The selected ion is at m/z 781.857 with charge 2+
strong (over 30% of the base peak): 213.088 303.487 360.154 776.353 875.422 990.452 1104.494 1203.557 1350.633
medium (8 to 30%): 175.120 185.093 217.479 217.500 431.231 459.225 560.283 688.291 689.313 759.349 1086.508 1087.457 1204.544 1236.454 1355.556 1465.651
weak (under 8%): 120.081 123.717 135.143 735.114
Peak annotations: 175.12 y_1 | 560.28 y_4 | 689.31 y_5 | 776.35 y_6 | 875.42 y_7 | 990.45 y_8 | 1104.49 y_9 | 1203.56 y_10 | 1350.63 y_11 | 1465.65 y_12 | 213.09 b_2 | 360.15 b_3 | 459.23 b_4 | 688.29 b_6 | 1087.46 y_9-NH3 | 185.09 a_2 | 431.23 a_4 | 120.08 imm F
Leading candidate: PDFVNDVSEQEQR (high)
Calculated monoisotopic mass: 1561.7009 Da
Share of listed intensity explained: 81%
Bond coverage: 10 of 12
Precursor neutral mass: 1561.699 Da
Stretches of unproven order: Q10-Q12

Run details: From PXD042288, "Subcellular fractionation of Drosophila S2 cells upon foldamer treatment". In terms of species, the sample is from Drosophila melanogaster. The study examines how synthetic foldamers that mimic double-stranded DNA affect the chromatin-bound proteome, with a focus on interference with the origin recognition complex. Drosophila cells were grown with 10 µM foldamer or without foldamer for 48 h, then separated into subcellular fractions for proteomic comparison. Experimental condition: material: cultured cells; medium: Schneider's Drosophila medium; time: 48 h. The peptides result from digestion with trypsin. Instrument: Q Exactive HF (fragmentation by HCD).